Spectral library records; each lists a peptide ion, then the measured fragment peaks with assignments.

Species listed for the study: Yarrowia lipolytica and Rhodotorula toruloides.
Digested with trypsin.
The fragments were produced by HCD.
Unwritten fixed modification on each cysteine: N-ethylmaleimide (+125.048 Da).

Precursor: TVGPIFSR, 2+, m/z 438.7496
110.070,5 115.085,4
120.080,4(immonium F) 127.085,4(int. GP-CO)
129.101,5 136.075,7
143.080,3 143.117,28
147.112,3 155.080,7(int. GP)
157.133,3 159.091,3
168.076,6 171.112,11
173.127,71(a2) 175.118,6(y1)
178.324,2 183.148,4(int. PI-CO)
185.128,3 185.164,7
199.180,3 201.122,16(b2)
211.142,3(int. PI) 215.138,6
229.118,3 242.148,3
243.132,3 244.165,2
258.144,3(b3) 268.165,2(int. GPI)
281.160,3 290.145,3
298.186,3 310.181,11(y5++)
336.213,5 338.691,5(y6++)
386.735,5 395.239,5
401.211,4 407.732,3
409.150,2 409.218,13(y3)
430.153,2 461.281,4
500.794,2 501.289,3
514.297,2 522.303,9(y4)
536.309,3 543.322,2
571.829,8 597.330,3
617.339,2 619.355,11(y5)
659.352,3(y6-NH3) 662.342,4
663.331,6 664.323,2
671.419,17 676.376,100(y6)
772.466,6 776.413,2
844.362,3 887.491,8
Confidence: 98%

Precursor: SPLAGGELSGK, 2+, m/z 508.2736
110.071,4 129.102,5(y1-H2O)
130.086,3(y1-NH3) 136.075,3
147.112,4(y1) 157.082,2
157.097,32(a2) 157.111,2
157.133,4(int. LA-CO) 175.119,6
178.310,2 178.329,2
183.149,9(int. PL-CO) 185.092,32(b2)
185.128,4(int. LA) 204.134,6(y2)
211.144,7(int. PL) 237.123,4
238.124,5 244.094,2(int. GGE)
265.118,4 266.120,6
280.165,10(b3-H2O) 282.181,3(int. PLA)
291.166,12(y3) 298.176,28(b3)
317.194,4 341.217,6(a4)
351.201,4(b4-H2O) 369.213,20(b4)
394.161,2 395.164,6
404.251,5(y4) 416.232,6(y9++)
426.236,2(b5) 429.763,2
444.212,2 464.759,49(y10++)
469.751,2 477.710,2
499.267,6(parent-H2O++) 499.785,8
533.292,2(y5) 563.267,3
582.747,2 590.315,11(y6)
610.319,2 612.301,2(b7)
627.347,2 629.321,2(y7-H2O)
647.336,83(y7) 667.364,2
688.338,2 700.366,3(y8-H2O)
718.218,2 718.373,100(y8)
728.383,2 787.405,2
813.462,2 831.275,2
831.456,53(y9) 832.448,2
841.464,3 859.491,2
Confidence: 99%

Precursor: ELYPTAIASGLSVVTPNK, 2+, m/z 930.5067
114.163,7 126.409,7
136.075,34(immonium Y) 175.305,10
178.320,50 181.096,9(int. PT-H2O)
199.107,11(int. PT) 215.138,24(a2)
225.123,12(b2-H2O) 243.132,46(b2)
257.924,10 270.144,13(int. PTA)
292.413,9 296.894,11
300.722,11 358.207,40(y3)
383.225,15(int. PTAI) 454.275,11
459.254,33(y4) 484.020,13
662.153,12 675.341,17
727.912,76(y15++) 744.422,16(y7)
809.443,45(y16++) 914.531,26(y9)
1001.559,45(y10) 1072.595,100(y11)
1185.678,59(y12) 1254.545,12
1256.706,29(y13) 1341.072,11
1454.818,90(y15) 1859.597,11
Confidence: 99%